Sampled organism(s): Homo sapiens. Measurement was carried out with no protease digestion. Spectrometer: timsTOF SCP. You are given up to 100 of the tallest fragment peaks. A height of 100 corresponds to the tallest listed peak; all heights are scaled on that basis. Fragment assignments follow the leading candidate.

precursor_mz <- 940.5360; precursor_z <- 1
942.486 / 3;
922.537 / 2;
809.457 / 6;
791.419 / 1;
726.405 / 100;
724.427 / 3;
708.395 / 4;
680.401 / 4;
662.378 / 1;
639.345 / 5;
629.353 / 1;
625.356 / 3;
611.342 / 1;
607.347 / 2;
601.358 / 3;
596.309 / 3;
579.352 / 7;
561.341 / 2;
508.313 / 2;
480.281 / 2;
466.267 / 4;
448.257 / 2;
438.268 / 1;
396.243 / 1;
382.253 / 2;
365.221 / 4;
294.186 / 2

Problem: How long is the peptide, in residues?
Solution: 9 residues in total.

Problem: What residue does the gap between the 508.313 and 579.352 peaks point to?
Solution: Gap of 71.039 observed, consistent with residue mass 71.037 for alanine (A).

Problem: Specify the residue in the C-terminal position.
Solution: Leucine or isoleucine, symbol L/I.

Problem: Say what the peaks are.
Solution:
- internal PPV, 294.19
- internal PPVA, 365.22
- internal PPVAT, 466.27
- b5+, 508.31
- b6-H2O+, 561.34
- b6+, 579.35
- y6-H2O+, 611.34
- y6+, 629.35
- b7+, 680.40
- y7-H2O+, 708.40
- y7+, 726.41

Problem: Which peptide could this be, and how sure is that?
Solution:
#1 LTPPVATEL	99%

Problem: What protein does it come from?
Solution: Cell cycle and apoptosis regulator protein 2 (CCAR2, Q8N163), residues 34 to 42.

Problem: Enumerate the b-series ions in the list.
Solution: b5, b6 and b7.